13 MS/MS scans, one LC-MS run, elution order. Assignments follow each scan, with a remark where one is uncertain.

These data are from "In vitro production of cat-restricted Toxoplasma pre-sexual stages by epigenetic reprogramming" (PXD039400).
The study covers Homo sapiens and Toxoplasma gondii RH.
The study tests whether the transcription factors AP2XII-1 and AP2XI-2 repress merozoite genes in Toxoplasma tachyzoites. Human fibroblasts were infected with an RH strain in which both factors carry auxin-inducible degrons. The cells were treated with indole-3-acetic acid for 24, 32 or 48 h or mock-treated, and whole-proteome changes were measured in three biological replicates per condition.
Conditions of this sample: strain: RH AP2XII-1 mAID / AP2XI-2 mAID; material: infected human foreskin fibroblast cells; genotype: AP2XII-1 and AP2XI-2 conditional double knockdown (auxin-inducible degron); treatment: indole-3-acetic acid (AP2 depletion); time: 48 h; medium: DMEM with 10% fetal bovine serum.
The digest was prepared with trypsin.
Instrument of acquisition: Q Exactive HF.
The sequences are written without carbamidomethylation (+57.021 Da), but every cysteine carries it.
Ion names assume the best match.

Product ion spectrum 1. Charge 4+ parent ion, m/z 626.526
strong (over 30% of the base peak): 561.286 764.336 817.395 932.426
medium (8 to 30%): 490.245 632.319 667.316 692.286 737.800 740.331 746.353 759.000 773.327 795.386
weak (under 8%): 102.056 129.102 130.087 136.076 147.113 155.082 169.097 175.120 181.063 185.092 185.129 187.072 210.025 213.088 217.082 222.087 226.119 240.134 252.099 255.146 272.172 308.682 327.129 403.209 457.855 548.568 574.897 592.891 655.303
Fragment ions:
ion	m/z
y9	932.43
y22^3	764.34
y8	817.40
y5	561.29
y7	746.35
y6	632.32
y4	490.25
b8	740.33
a2	185.09
b4	327.13
y2	272.17
y3	403.21
b2	213.09
y2-NH3	255.15
b3-H2O	252.10
y1	175.12
internal ES	217.08
internal GE	187.07
internal PG	155.08
imm. E	102.06
Peptide matches:
#1 DPGGEAGREDESENKDANAASMPR	confident, 99%
PTMs: none
Source protein: Uncharacterized protein (BN1205_036790, V4Z2U4)

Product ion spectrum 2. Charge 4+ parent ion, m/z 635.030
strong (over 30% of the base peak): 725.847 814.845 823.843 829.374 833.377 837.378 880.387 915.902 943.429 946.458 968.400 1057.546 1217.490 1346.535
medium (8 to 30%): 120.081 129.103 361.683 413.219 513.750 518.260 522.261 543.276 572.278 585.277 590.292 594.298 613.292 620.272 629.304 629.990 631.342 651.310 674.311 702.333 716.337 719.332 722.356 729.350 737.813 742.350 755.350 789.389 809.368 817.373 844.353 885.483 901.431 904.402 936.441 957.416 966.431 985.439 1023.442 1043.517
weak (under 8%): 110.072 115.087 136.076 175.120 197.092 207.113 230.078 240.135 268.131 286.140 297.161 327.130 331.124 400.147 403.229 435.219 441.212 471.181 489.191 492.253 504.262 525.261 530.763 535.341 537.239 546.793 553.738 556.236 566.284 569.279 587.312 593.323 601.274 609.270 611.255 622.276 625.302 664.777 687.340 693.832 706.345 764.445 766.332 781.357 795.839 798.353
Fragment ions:
ion	m/z
y16^2	880.39
y15^2	823.84
y17^2	915.90
y11	1217.49
y15-H2O^2	814.85
y12	1346.54
y7	829.37
y5	613.29
y6	742.35
y18^2	966.43
y13^2	737.81
imm. F	120.08
y19^2	1023.44
y3	413.22
y18-H2O^2	957.42
y1-H2O	129.10
y12-H2O^2	664.78
y3^2	207.11
imm. H	110.07
internal DNT	331.12
a2	115.09
internal IGD	286.14
Peptide matches:
#1 AAFSDNTAIGDKEGSEDSEAEHEK	confident, 99%
PTMs: none
Source protein: Cell division protein, putative (BN1205_074980, A0A0F7UWQ2)

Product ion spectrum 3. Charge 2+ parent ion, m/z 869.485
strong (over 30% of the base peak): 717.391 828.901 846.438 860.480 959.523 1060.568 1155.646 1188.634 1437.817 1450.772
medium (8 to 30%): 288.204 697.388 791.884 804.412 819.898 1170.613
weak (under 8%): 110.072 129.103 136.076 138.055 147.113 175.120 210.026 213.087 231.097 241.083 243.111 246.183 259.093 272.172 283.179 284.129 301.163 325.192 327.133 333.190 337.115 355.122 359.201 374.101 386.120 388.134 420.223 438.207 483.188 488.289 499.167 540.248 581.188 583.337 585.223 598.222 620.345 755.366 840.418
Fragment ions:
ion	m/z
y13	1437.82
b14-NH3^2	717.39
b14	1450.77
parent-H2O^2	860.48
y10	1155.65
y8	959.52
y2	288.20
y1	175.12
b3	301.16
y4	488.29
b6	583.34
internal PGK	283.18
internal TE	231.10
internal TE-H2O	213.09
b5-NH3	438.21
internal PVQ	325.19
Peptide matches:
#1 GSRPGKPVQLTEAEIR	fairly confident, 90%
PTMs: none
Source protein: Serine/threonine-protein phosphatase (BN1205_094780, A0A0F7V4F1)
Further peaks fit a co-eluting peptide: EENQDM(+15.99)SVEDSHQTIEPSISGTR [z=3] - b2 259.09, y3 333.19, y4 420.22, y6 620.35, y8 846.44, y10 1060.57, y11 1188.63

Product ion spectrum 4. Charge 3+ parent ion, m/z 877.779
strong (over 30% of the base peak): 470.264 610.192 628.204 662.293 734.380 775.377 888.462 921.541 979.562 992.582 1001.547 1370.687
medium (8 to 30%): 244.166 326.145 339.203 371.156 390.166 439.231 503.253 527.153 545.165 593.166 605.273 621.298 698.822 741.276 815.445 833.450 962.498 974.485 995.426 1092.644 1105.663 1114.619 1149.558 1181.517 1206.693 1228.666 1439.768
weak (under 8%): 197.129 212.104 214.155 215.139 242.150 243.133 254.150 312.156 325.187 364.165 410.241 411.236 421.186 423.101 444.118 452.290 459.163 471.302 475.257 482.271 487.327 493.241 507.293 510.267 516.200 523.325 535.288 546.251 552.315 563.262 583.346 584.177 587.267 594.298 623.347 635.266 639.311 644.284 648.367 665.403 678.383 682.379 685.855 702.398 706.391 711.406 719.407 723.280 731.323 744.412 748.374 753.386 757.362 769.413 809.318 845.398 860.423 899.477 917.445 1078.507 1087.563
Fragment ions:
ion	m/z
y7	734.38
y11	1149.56
y10	1078.51
b6-H2O	552.32
y8-NH3	845.40
b7-H2O	623.35
a2	214.16
y5-H2O	546.25
b2	242.15
y12^2	639.31
b5-NH3	482.27
Peptide matches:
#1 QLVGTAAGEIEEGVKADTQAVQDSSK	tentative, 60%

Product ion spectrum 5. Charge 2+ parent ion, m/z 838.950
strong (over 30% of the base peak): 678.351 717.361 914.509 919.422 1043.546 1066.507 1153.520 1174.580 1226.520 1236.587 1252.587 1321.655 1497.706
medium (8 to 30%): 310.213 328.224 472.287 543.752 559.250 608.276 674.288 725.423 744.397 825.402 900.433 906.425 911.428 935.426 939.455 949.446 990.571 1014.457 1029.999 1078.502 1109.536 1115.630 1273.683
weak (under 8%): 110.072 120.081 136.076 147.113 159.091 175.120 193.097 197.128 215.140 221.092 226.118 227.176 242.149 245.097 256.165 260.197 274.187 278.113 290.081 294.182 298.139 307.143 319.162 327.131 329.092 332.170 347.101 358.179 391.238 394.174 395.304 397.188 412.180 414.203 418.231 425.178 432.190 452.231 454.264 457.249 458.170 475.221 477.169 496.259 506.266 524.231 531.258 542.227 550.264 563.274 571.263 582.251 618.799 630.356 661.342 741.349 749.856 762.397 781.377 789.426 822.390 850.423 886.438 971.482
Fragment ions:
ion	m/z
y11	1236.59
y13-NH3^2	717.36
y6	678.35
b3-H2O	310.21
y8	939.46
b3	328.22
internal PAENF	559.25
b2	227.18
imm. F	120.08
y11^2	618.80
imm. Y	136.08
internal PYVD	475.22
y3	319.16
y1	147.11
internal PAE	298.14
y4	418.23
internal PAEN	412.18
Peptide matches:
#1 LLTIPAENFPYVDGK	fairly confident, 85%
PTMs: none
Source protein: SAG-related sequence SRS54 (TGRH88_054600, A0A7J6JXR9)
Further peaks fit a co-eluting peptide: IAAVFMEGLNSAPLSR [z=2] - y1 175.12, b3 256.17, y4 472.29, y6 630.36, y7 744.40, y9 914.51, y10 1043.55, y12 1321.66

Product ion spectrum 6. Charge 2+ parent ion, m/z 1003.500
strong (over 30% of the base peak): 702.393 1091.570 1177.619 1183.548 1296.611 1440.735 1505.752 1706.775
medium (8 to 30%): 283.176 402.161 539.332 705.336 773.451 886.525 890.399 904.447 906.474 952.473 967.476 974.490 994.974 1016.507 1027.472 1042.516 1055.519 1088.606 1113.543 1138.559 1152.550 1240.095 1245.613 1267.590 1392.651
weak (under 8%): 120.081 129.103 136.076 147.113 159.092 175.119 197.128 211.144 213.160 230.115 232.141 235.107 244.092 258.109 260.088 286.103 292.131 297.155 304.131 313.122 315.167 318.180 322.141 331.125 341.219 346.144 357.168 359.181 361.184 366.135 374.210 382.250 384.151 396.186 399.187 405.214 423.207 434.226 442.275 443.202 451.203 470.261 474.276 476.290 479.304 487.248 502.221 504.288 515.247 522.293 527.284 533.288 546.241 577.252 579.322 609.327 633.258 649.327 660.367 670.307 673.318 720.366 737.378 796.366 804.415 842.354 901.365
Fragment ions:
ion	m/z
y10	1177.62
parent-NH3^2	994.97
y8	967.48
y6	705.34
y7	804.42
imm. F	120.08
b3-H2O	304.13
y1-H2O	129.10
imm. Y	136.08
y5	577.25
b3	322.14
b4-H2O	451.20
b2	235.11
y1	147.11
Peptide matches:
#1 FSSFVNFPIYVKEEDGK	confident, 99%
PTMs: none
Source protein: Heat shock protein 90, putative (BN1205_014980, A0A0F7UMP6)
Further peaks fit a co-eluting peptide: SGDAAIVDMVPGKPM(+15.99)CVESFSDYPPLGR [z=3] - y1 175.12, y2 232.14, b3 260.09, b4 331.13, b5 402.16, b6 515.25, y5 539.33, y6 702.39, y10 1138.56

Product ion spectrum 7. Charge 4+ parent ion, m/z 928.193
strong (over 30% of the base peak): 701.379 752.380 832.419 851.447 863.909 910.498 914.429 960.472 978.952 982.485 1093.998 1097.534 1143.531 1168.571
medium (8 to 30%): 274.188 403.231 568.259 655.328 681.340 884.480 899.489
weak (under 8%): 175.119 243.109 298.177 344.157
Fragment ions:
ion	m/z
b8	851.45
y20^2	1094.00
y21^2	1143.53
y6	701.38
y9	1097.53
y7	832.42
y10	1168.57
b9	982.49
y8	960.47
b7	752.38
y16^2	863.91
y18^2	978.95
y17^2	914.43
b6	681.34
b5	568.26
y1	175.12
internal TGGQ	344.16
internal GGQ	243.11
Peptide matches:
#1 AMLHDIAVMTGGQVVTEETGGSLEDAHQMPQMLGR	fairly confident, 90%
PTMs: none
Source protein: Heat shock protein 60 (BN1205_004250, B9PPQ1)

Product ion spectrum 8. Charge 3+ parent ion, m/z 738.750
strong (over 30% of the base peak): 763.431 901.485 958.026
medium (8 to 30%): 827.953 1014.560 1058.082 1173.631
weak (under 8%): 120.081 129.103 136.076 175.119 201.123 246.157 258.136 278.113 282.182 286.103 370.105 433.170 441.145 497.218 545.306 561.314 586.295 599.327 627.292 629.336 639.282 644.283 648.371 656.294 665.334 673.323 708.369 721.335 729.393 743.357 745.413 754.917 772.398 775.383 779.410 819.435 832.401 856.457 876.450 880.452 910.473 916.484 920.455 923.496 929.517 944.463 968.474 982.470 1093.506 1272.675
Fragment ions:
ion	m/z
y16^2	901.49
y14^2	763.43
y17^2	958.03
y15^2	827.95
y18^2	1014.56
y19^2	1058.08
y11	1173.63
y14-NH3^2	754.92
y15-NH3^2	819.44
y8	876.45
b3-H2O	282.18
y7	729.39
imm. F	120.08
y1	175.12
b10-NH3^2	561.31
internal SL	201.12
Peptide matches:
#1 VSLIFEPVRPSLFETGPAVR	confident, 99%
PTMs: none

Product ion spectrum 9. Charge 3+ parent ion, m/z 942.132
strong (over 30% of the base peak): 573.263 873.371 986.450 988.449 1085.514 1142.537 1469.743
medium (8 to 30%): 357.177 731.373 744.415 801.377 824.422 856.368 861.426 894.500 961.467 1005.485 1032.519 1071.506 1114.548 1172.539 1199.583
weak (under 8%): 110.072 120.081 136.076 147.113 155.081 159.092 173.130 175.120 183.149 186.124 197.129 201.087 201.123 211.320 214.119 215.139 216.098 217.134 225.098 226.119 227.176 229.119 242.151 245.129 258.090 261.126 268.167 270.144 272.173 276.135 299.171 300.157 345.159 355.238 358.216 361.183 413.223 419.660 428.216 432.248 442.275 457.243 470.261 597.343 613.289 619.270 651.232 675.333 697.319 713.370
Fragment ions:
ion	m/z
y9	986.45
y5	573.26
y8	873.37
y10	1085.51
y21^2	1142.54
y14	1469.74
b4	357.18
b17-H2O^2	861.43
y3	361.18
y1	175.12
imm. F	120.08
internal LD	229.12
internal IAN	299.17
b5	470.26
internal LD-CO	201.12
internal LT-H2O	197.13
b3	242.15
imm. H	110.07
internal ALD	300.16
internal FQ	276.14
internal SH	225.10
internal LT	215.14
internal EA	201.09
Peptide matches:
#1 GALDLAFQEADSHGLTLVIANDPDADR	fairly confident, 90%
PTMs: none
Source protein: Glucosephosphate-mutase GPM2 (BN1205_009980, B9PVD0)

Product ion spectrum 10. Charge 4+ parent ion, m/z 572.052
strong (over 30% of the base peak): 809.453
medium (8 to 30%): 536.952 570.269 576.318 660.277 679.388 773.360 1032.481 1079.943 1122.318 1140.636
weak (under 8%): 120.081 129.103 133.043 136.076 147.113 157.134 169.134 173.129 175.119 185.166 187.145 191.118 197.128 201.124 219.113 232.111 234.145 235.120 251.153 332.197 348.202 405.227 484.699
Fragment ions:
ion	m/z
y7	809.45
b6	660.28
y10	1140.64
b7	773.36
internal PHILD	576.32
imm. F	120.08
y2	234.15
internal LAF	332.20
internal LPH	348.20
y7^2	405.23
internal AF	219.11
y1-H2O	129.10
internal PH	235.12
internal AF-CO	191.12
y1	147.11
imm. C(cam)	133.04
Peptide matches:
#1 KACGDQLCVLAFLPHILDSK	fairly confident, 90%
PTMs: only the fixed ones

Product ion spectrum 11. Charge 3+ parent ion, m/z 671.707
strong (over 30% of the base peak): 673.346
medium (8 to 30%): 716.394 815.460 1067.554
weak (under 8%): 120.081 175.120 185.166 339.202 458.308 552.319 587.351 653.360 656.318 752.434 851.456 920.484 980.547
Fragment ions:
ion	m/z
y6	716.39
y7	815.46
b10-H2O	1067.55
b9-H2O	920.48
b8	851.46
y5	587.35
y4	458.31
imm. F	120.08
y1	175.12
Peptide matches:
#1 TSLLLHDASFLVEEVALR	fairly confident, 90%
PTMs: none
Source protein: Putative nucleoporin FG repeat region protein (BN1205_098490, A0A125YJZ0)

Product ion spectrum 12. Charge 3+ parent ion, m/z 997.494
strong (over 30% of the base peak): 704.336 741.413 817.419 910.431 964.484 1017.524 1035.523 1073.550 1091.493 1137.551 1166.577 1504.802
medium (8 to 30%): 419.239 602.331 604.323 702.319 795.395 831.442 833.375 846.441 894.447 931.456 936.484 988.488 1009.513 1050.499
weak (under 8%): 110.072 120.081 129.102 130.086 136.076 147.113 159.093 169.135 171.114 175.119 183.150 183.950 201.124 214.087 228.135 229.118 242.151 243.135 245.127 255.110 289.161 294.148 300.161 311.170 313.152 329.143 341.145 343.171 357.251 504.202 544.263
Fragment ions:
ion	m/z
b9	1035.52
b9-H2O	1017.52
b8	964.48
y9	1137.55
b7	817.42
b6	704.34
y7	910.43
b3	343.17
internal PEN	341.15
imm. F	120.08
internal DL-CO	201.12
internal DL	229.12
y2	294.15
internal IN	228.14
y1-H2O	129.10
imm. Y	136.08
y1	147.11
y1-NH3	130.09
Peptide matches:
#1 RADVFDLFAMQNANFINLPENYIM(+15.99)K	fairly confident, 90%
PTMs: oxidation on M24
Source protein: N-acetyltransferase family protein (BN1205_070110, B9PQR0)

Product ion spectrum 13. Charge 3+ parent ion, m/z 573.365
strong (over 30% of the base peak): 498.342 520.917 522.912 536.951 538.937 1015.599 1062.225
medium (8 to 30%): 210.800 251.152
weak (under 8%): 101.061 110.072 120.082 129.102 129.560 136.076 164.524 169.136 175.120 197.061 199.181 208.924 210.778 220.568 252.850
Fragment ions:
ion	m/z
y8	1015.60
y4	498.34
a2	199.18
y1	175.12
imm. F	120.08
imm. H	110.07
Peptide matches:
#1 LLLLHLEFLQPLLR	tentative, 60%